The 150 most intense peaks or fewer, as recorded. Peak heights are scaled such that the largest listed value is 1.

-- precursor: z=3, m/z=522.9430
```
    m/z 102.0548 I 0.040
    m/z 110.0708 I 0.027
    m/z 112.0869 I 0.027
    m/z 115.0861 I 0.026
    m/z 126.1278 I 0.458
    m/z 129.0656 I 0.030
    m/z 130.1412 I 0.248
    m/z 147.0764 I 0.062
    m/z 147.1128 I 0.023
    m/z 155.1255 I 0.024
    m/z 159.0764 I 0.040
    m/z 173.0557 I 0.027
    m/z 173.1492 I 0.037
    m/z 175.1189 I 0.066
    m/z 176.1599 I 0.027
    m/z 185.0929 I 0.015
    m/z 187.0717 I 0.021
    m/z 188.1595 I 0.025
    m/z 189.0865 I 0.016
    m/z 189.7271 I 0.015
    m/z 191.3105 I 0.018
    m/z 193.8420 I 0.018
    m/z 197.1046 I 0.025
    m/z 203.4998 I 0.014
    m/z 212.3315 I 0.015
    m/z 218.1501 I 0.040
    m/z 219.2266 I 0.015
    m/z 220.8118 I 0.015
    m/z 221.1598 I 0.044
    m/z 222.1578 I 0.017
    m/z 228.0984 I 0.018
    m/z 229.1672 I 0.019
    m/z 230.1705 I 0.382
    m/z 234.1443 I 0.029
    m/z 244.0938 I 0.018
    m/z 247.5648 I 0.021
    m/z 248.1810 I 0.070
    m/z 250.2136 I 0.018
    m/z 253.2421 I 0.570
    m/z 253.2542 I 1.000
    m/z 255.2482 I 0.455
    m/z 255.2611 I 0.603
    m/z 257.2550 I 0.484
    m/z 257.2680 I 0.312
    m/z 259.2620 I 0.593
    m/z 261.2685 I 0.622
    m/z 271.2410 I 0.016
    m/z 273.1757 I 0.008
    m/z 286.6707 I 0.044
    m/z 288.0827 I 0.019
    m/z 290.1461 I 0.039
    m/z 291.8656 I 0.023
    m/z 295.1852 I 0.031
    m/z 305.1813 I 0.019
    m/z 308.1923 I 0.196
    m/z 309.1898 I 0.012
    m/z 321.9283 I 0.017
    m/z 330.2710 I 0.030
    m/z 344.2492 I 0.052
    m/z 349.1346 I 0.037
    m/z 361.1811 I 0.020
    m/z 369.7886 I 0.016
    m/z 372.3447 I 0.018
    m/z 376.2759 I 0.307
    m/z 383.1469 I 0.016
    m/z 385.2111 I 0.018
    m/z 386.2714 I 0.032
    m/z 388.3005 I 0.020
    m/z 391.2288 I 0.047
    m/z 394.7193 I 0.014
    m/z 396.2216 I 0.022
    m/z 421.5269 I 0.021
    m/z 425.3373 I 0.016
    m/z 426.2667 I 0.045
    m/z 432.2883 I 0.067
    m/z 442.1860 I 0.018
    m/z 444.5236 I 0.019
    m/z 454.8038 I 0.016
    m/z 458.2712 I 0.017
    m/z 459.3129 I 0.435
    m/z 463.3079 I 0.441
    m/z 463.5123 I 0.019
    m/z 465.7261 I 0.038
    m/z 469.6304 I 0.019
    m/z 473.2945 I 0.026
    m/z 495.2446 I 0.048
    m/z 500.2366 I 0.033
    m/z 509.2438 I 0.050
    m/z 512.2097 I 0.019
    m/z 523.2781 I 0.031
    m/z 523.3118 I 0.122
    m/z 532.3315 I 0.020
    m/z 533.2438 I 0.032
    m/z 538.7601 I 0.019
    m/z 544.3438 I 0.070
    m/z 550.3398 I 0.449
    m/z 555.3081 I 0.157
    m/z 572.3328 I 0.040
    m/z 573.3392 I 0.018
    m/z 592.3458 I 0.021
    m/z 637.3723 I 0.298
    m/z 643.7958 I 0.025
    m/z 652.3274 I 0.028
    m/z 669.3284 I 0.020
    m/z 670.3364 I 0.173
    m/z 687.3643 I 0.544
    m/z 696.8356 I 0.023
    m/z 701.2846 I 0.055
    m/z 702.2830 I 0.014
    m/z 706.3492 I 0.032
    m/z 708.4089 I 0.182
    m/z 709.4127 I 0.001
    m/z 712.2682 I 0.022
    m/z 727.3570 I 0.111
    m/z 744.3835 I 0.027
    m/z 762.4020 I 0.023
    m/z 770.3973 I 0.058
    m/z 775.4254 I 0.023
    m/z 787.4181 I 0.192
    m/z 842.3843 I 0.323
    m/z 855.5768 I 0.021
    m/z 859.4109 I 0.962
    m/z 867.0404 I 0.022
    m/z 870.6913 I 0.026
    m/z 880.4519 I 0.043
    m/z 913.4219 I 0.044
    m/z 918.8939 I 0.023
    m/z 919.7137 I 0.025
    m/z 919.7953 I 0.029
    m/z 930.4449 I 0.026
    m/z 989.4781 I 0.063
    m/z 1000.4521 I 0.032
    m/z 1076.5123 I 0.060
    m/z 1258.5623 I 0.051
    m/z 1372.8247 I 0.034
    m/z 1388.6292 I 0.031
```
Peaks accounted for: 376.2759: y1; 463.3079: y2; 550.3398: y3; 637.3723: y4; 708.4089: y5; 880.4519: y7; 386.2714: b1; 572.3328: b3; 286.6707: b3++; 687.3643: b4; 744.3835: b5; 859.4109: b6; 930.4449: b7; 465.7261: b7++; 509.2438: b8++; 532.3315: y3-H2O; 426.2667: b2-NH3; 555.3081: b3-NH3; 670.3364: b4-NH3; 727.3570: b5-NH3; 842.3843: b6-NH3; 913.4219: b7-NH3; 1000.4521: b8-NH3; 500.2366: b8-H2O++; 544.3438: a3; 244.0938: int. GDA; 288.0827: int. DGD; 102.0548: imm E; 112.0869: imm R-NH3; 230.1705: cleaved tag; 126.1278: tag reporter; 130.1412: tag reporter; 573.3392: b3 13C; 709.4127: y5 13C
Putative peptide: [TMT6plex]-RGEDGDASSSK[TMT6plex]
Confidence: 0.99
Molecular formula: C57[13C]8H109N17[15N]2O25
Calculated mass: 1565.8051 Da
Precursor mass error: +1.3 ppm
Cleavages seen: 9 of 10
From protein: E3 ubiquitin-protein ligase MYCBP2 (MGAL_10B056103, A0A8B6BHA4)
Protein positions: 547-557
Precursor neutral mass: 1565.807 Da
Order taken from the database: G2-E3

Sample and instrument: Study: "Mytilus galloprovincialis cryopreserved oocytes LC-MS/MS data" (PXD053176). The sample under study is from Mytilus galloprovincialis. Experimental condition: material: oocytes; multiplexed conditions: seawater control, DMSO 1.5 M, ethylene glycol 1.5 M, each cryoprotectant with flash freezing or monitored slow freezing; fraction: 1. The proteins underwent trypsin digestion. MS instrument: LTQ Orbitrap Elite.